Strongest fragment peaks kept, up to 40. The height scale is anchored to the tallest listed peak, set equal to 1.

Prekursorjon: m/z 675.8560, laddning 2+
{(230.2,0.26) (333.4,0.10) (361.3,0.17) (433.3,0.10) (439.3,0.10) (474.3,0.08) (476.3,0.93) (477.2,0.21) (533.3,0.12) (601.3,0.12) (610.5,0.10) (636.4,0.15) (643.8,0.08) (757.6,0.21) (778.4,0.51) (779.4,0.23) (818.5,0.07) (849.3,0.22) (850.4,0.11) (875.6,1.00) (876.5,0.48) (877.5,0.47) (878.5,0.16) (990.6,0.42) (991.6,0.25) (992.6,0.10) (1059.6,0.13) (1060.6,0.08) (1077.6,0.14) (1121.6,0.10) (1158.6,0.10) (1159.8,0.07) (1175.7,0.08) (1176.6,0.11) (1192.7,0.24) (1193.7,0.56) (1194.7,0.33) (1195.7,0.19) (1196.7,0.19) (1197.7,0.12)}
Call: [+229.1629]-MDGMNVLSVR
P(correct): 99%
Next best: nothing close
Molecular formula: C53[13C]4H100N15[15N]O17S2
Error: -1.8 ppm
Explained intensity: 56%
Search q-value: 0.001
Observed mass: 1349.697 Da
Order taken from the database: M4-N5, L7-S8
Fragment assignments:
{(230.2,0.26) [?] (333.4,0.10) [a1] (361.3,0.17) [y3 or b1] (433.3,0.10) [?] (439.3,0.10) [?] (474.3,0.08) [y4] (476.3,0.93) [b2] (477.2,0.21) [b2 13C] (533.3,0.12) [b3] (601.3,0.12) [?] (610.5,0.10) [?] (636.4,0.15) [a4] (643.8,0.08) [?] (757.6,0.21) [?] (778.4,0.51) [b5] (779.4,0.23) [b5 13C] (818.5,0.07) [y7] (849.3,0.22) [?] (850.4,0.11) [?] (875.6,1.00) [y8] (876.5,0.48) [y8 13C] (877.5,0.47) [?] (878.5,0.16) [?] (990.6,0.42) [y9] (991.6,0.25) [y9 13C] (992.6,0.10) [?] (1059.6,0.13) [b8-H2O] (1060.6,0.08) [?] (1077.6,0.14) [b8] (1121.6,0.10) [?] (1158.6,0.10) [b9-H2O] (1159.8,0.07) [?] (1175.7,0.08) [?] (1176.6,0.11) [b9] (1192.7,0.24) [?] (1193.7,0.56) [?] (1194.7,0.33) [?] (1195.7,0.19) [?] (1196.7,0.19) [?] (1197.7,0.12) [?]}

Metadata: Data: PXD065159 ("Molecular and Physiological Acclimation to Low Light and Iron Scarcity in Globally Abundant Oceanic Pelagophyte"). Taxon: Pelagomonas calceolata. Cell pellets lysed, proteins reduced, alkylated, trypsin digested, C18 desalted, TMT10plex labelled with pooled reference channels, five sets fractionated by high-pH C18 and analysed on an LTQ Orbitrap Velos. Sample details: strain: CCMP1756; material: cells; medium: Aquil synthetic seawater; mixed conditions: iron replete, deplete and resupply at high and low light, day and night, plus pooled reference; fraction: 3. The digesting enzyme was trypsin. The spectra come from LTQ Orbitrap Velos, and fragmentation was by CID. Fragment m/z values are accurate only to about 0.5.